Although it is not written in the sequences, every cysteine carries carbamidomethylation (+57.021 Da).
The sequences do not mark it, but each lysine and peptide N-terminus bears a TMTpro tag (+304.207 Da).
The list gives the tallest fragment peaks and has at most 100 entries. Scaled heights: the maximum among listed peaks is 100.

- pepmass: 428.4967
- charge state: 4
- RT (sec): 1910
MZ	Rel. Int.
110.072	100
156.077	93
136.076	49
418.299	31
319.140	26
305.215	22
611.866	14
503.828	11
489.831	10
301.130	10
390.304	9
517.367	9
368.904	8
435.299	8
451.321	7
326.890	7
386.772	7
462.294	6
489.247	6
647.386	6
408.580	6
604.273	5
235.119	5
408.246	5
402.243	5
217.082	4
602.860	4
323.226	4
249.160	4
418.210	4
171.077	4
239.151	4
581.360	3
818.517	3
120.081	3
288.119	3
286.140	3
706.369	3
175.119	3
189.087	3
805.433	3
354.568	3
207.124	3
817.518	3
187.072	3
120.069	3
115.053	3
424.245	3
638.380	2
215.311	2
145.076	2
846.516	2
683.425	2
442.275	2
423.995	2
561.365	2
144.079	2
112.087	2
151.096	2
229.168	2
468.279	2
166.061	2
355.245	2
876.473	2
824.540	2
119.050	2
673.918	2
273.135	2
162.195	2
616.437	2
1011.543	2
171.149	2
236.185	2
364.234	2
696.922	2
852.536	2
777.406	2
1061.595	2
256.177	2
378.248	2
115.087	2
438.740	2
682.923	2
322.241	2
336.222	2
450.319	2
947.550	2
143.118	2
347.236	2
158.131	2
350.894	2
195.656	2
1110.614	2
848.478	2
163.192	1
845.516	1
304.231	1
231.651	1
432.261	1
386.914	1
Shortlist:
1) LVVRPHTDAVYH, probability 99%
Theoretical neutral mass: 1709.9538 Da
Precursor mass error: +2.3 ppm
Backbone bonds with an ion: 11 of 11
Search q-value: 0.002
Protein: Apoptotic protease-activating factor 1 (APAF1, O14727)
Precursor neutral mass: 1709.958 Da
Order taken from the database: none
Annotation: 156.077 -> y1, 319.140 -> y2, 418.210 -> y3, 489.247 -> y4, 604.273 -> y5, 418.299 -> b1, 517.367 -> b2, 616.437 -> b3, 386.772 -> b4(2+), 435.299 -> b5(2+), 503.828 -> b6(2+), 336.222 -> b6(3+), 611.866 -> b8(2+), 408.246 -> b8(3+), 647.386 -> b9(2+), 696.922 -> b10(2+), 301.130 -> y2-18, 602.860 -> b8-18(2+), 638.380 -> b9-18(2+), 390.304 -> a1, 423.995 -> precursor-18(4+), 187.072 -> DA internal, 189.087 -> TD-28 internal, 207.124 -> PH-28 internal, 217.082 -> TD internal, 235.119 -> PH internal, 256.177 -> VR internal, 286.140 -> DAV internal, 288.119 -> TDA internal, 355.245 -> VVR internal, 110.072 -> immonium H, 112.087 -> immonium R-17, 136.076 -> immonium Y, 305.215 -> intact tag, 408.580 -> b8(3+)+i, 424.245 -> precursor-18(4+)+i

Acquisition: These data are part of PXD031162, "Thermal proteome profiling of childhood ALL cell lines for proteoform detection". The origin of the sample is Homo sapiens. The sample: material: cells; health: childhood B cell precursor acute lymphoblastic leukemia; extract: soluble protein after heat treatment; fraction: 55. Protein digestion was performed with trypsin. Acquired on Q Exactive HF with HCD.